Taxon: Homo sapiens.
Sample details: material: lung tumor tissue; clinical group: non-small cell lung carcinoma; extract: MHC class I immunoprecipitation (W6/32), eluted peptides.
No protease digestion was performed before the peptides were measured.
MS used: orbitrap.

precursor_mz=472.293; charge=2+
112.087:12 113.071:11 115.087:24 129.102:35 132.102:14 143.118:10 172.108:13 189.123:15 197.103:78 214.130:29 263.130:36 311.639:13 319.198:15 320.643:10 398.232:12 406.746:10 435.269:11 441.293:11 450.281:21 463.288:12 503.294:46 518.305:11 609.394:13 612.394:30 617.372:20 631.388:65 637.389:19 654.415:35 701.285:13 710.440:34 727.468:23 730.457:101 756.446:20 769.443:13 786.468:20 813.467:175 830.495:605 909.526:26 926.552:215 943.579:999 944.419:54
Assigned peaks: y1 +L (132.102); y2 +G (189.123); y5 +GRT (503.294); y6 +K (631.388); y7 +V (730.457); b2 +GR (214.130); b4 +VK (441.293); b6 +GR (654.415); b8²⁺ +TG (406.746); y8-NH3²⁺ (435.269); b2-NH3 (197.103); b6-NH3 (637.389); b6-NH3²⁺ (319.198); b8-NH3²⁺ (398.232); prec-H2O²⁺ (463.288); prec (943.579); imm R-NH3 (112.087)
Assignment: GRVKGRTGL [99%]
Modified residues: none
Theoretical neutral mass: 942.5723 Da
Backbone bonds with an ion: 6 of 8
Protein match: Nuclear pore membrane glycoprotein 210 (NUP210, Q8TEM1)
Residues: 1245-1253
Taxon: Homo sapiens
Order taken from the database: G1-R2, G5-R6